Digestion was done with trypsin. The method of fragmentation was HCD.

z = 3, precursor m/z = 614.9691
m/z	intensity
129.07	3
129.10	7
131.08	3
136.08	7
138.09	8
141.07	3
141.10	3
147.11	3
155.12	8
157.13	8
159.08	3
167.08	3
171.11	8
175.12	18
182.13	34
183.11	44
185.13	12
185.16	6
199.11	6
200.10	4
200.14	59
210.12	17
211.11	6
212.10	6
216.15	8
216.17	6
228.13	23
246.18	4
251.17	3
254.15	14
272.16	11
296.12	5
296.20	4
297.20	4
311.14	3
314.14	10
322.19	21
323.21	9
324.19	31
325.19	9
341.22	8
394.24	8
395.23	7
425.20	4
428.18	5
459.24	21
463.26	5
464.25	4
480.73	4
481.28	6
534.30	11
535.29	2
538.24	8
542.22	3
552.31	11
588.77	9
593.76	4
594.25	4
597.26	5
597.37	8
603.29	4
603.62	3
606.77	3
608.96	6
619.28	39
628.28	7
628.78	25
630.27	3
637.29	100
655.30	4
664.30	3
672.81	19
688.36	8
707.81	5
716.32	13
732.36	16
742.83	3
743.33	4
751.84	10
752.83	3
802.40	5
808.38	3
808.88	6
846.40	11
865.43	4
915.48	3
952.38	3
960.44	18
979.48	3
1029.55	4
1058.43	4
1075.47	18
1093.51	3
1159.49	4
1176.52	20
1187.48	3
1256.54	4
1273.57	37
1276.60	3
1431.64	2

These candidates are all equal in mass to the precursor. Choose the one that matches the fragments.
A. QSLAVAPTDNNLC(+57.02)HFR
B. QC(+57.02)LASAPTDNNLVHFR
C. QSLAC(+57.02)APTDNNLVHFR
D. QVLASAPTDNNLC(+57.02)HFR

Option D. Tally of matched b and y ions: 15 for A, 3 for B, 3 for C and 21 for D.

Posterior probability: 99%
Assigned peaks: 637.29 y(10)²⁺; 200.14 a(2); 619.28 y(4); 1273.57 y(10); 324.19 b(3)-NH3; 628.78 y(10)-NH3²⁺; 228.13 b(2); 459.24 y(3); 322.19 y(2); 1176.52 y(9); 672.81 y(11)²⁺; 960.44 y(7); 175.12 y(1); 1075.47 y(8); 210.12 b(2)-H2O; 732.36 y(5); 254.15 int(LAS-H2O); 716.32 y(12)²⁺; 185.13 int(LA); 846.40 y(6); 552.31 b(6)-H2O; 272.16 int(LAS); 314.14 int(PTD); 751.84 y(13)²⁺; 323.21 b(3)-H2O; 588.77 y(9)²⁺; 171.11 int(PT-CO); 341.22 b(3); 157.13 int(LA-CO); 394.24 b(4)-H2O; 538.24 y(8)²⁺; 395.23 b(4)-NH3; 628.28 y(10)-H2O²⁺; 608.96 precursor-H2O³⁺; 199.11 int(PT); 481.28 b(5)-H2O; 211.11 b(2)-NH3; 808.88 y(14)²⁺ 13C; 296.12 int(PTD-H2O); 428.18 int(PTDN); 707.81 y(12)-NH3²⁺; 865.43 b(9)-H2O; 1159.49 y(9)-NH3; 743.33 y(13)-NH3²⁺; 480.73 y(7)²⁺; 1256.54 y(10)-NH3; 655.30 int(PTDNNL); 979.48 b(10)-H2O; 664.30 y(11)-NH3²⁺; 141.07 int(AS-H2O); 159.08 int(AS); 808.38 y(14)²⁺; 542.22 int(PTDNN); 131.08 int(AS-CO); 742.83 y(13)-H2O²⁺; 1431.64 y(12)